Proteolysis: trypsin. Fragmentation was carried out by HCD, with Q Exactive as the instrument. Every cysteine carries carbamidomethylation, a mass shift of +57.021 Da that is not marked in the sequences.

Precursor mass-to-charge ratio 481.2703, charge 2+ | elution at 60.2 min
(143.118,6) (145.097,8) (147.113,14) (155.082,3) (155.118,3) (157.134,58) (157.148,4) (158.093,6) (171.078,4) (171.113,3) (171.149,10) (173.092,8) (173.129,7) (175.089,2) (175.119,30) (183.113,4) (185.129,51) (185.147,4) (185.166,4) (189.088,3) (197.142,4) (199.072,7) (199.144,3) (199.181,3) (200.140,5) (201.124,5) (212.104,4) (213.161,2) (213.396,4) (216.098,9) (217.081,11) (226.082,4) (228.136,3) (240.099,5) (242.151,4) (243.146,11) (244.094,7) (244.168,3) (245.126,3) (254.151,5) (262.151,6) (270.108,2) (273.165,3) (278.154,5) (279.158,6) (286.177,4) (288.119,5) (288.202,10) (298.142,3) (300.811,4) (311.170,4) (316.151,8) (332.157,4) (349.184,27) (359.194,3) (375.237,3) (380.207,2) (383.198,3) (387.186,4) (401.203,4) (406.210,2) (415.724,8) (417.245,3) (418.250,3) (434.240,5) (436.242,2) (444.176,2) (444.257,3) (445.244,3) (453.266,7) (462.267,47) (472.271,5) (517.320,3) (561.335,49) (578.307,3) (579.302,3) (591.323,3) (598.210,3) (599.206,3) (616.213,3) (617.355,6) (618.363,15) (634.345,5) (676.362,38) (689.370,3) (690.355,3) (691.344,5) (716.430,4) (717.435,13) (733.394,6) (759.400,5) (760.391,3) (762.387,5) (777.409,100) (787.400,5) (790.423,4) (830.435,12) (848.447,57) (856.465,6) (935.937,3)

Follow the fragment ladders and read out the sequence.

Precursor m/z 481.2703, charge 2+, neutral mass 960.526 Da.

The y ladder begins at 19.018 (water plus a proton) and is read from the C-terminus:
y1 175.119: +156.101 = R
y2 262.151: +87.032 = S
y3 349.184: +87.033 = S
y4 462.267: +113.083 = L/I
y5 561.335: +99.068 = V
y6 676.362: +115.027 = D
y7 777.409: +101.047 = T
y8 848.447: +71.038 = A
Difference between MH+ and the last y ion: 113.09 = L/I

The b series is read from the N-terminus and starts from a proton (1.007):
b2 185.129: +184.122 = possibly A + L/I (order not shown)
b3 286.177: +101.048 = T
b4 401.203: +115.026 = D

The matching peptide is IATDVLSSR; 960.524 Da is its calculated mass. These steps cannot tell L from I.

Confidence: 0.99
Annotated peaks: {"175.12": "y1", "262.15": "y2", "349.18": "y3", "462.27": "y4", "561.34": "y5", "676.36": "y6", "777.41": "y7", "848.45": "y8", "185.13": "b2", "286.18": "b3", "401.20": "b4", "158.09": "y1-NH3", "245.13": "y2-NH3", "332.16": "y3-NH3", "444.26": "y4-H2O", "445.24": "y4-NH3", "759.40": "y7-H2O", "760.39": "y7-NH3", "380.21": "y7-H2O(2+)", "830.44": "y8-H2O", "415.72": "y8-H2O(2+)", "157.13": "a2", "145.10": "internal-AT-CO", "155.08": "internal-AT-H2O", "173.09": "internal-AT", "173.13": "internal-LS-CO", "183.11": "internal-LS-H2O", "185.17": "internal-VL-CO", "189.09": "internal-TD-CO", "199.07": "internal-TD-H2O", "201.12": "internal-LS", "213.16": "internal-VL", "217.08": "internal-TD", "270.11": "internal-ATD-H2O", "288.12": "internal-ATD", "298.14": "internal-TDV-H2O", "316.15": "internal-TDV", "387.19": "internal-ATDV"}